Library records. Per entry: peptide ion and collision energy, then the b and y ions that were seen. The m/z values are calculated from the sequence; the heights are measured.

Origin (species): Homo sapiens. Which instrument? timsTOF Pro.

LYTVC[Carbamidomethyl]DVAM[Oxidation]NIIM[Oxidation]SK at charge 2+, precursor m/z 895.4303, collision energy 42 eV
234.145	51	y2
277.155	85	b2
378.202	51	b3
381.180	64	y3
477.271	32	b4
494.264	100	y4
607.348	31	y5
637.301	37	b5
721.391	54	y6
752.328	75	b6
851.397	17	b7
868.427	25	y7
922.434	6	b8
939.464	36	y8
1038.532	50	y9
1069.469	6	b9
1153.559	14	y10
1296.596	20	b11
1313.590	37	y11
1409.680	25	b12
1412.658	15	y12
1513.706	26	y13

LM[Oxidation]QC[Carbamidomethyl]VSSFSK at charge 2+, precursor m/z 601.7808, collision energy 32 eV
234.145	22	y2
261.127	29	b2
381.213	31	y3
389.185	22	b3
468.245	68	y4
549.216	22	b4
555.277	100	y5
648.284	25	b5
654.346	51	y6
814.376	24	y7
942.435	82	y8
1089.470	13	y9

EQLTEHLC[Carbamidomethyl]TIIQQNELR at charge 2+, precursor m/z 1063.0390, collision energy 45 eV
288.203	90	y2
371.193	76	b3
531.289	55	y4
659.347	65	y5
738.342	54	b6
787.406	59	y6
851.426	100	b7
900.490	71	y7
1013.574	50	y8
1114.621	12	y9
1274.652	60	y10

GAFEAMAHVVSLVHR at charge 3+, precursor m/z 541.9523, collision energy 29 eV
276.134	50	b3
312.178	79	y2
411.246	70	y3
473.783	89	y8 2+
509.301	69	y9 2+
524.330	53	y4
574.821	82	y10 2+
610.340	100	y11 2+
611.362	84	y5
674.861	55	y12 2+
678.292	53	b7
710.431	71	y6
748.396	52	y13 2+
809.499	88	y7
914.419	49	b9
946.558	23	y8
1017.595	37	y9

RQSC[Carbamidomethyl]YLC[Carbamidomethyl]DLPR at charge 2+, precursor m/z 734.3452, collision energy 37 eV
272.172	54	y2
385.256	100	y3
500.283	44	y4
532.230	44	b4
695.293	36	b5
773.397	32	y6
808.377	18	b6
968.408	56	b7
1083.435	48	b8
1183.523	54	y9
1196.519	8	b9
1293.571	35	b10
1311.582	44	y10

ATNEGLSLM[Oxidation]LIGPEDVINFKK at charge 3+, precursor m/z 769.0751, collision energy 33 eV
416.178	27	b4
422.276	100	y3
473.199	31	b5
536.319	37	y4
545.301	59	y9 2+
573.811	57	y10 2+
630.353	35	y11 2+
673.315	8	b7
686.895	46	y12 2+
748.472	38	y6
760.413	21	y13 2+
816.955	17	y14 2+
860.471	47	y15 2+
863.499	22	y7
917.013	45	y16 2+
945.524	100	y17 2+
1010.045	26	y18 2+
1067.067	37	y19 2+
1089.594	35	y9
1146.615	18	y10
1259.699	27	y11
1372.783	27	y12

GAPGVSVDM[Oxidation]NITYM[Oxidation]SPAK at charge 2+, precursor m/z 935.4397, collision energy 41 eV
283.140	77	b4
315.203	100	y3
382.208	54	b5
402.235	18	y4
469.241	46	b6
549.270	42	y5
568.309	66	b7
683.336	25	b8
712.333	54	y6
813.381	57	y7
830.371	89	b9
926.465	36	y8
944.414	10	b10
1040.508	10	y9
1057.498	46	b11
1302.570	11	y11

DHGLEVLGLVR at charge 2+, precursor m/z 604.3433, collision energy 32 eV
253.093	97	b2
310.115	100	b3
387.271	26	y3
423.199	21	b4
444.293	87	y4
552.241	19	b5
557.377	60	y5
651.310	29	b6
656.445	51	y6
764.394	22	b7
785.488	49	y7
898.572	32	y8
955.594	36	y9